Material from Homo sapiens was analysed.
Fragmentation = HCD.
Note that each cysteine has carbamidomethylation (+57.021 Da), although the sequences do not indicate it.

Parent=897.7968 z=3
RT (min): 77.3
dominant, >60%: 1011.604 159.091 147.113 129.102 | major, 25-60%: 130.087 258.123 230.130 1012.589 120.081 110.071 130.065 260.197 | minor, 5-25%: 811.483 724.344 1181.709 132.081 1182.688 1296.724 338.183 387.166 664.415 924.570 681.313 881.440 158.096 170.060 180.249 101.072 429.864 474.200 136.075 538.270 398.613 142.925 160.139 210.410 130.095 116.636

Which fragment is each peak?
- 147.113: y1 +K
- 260.197: y2 +L
- 664.415: y5 +RTF
- 811.483: y6 +F
- 924.570: y7 +L
- 1011.604: y8 +S
- 1181.709: y10 +GI
- 1296.724: y11 +D
- 258.123: b2 +WA
- 387.166: b3 +E
- 474.200: b4 +S
- 724.344: b6 +LH
- 129.102: y1-H2O
- 130.087: y1-NH3
- 230.130: a2
- 338.183: internal-SLH
- 101.072: immonium Q
- 110.071: immonium H
- 120.081: immonium F
- 159.091: immonium W

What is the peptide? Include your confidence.
WAESLHSLLDDQDGISLFRTFLK, 0.99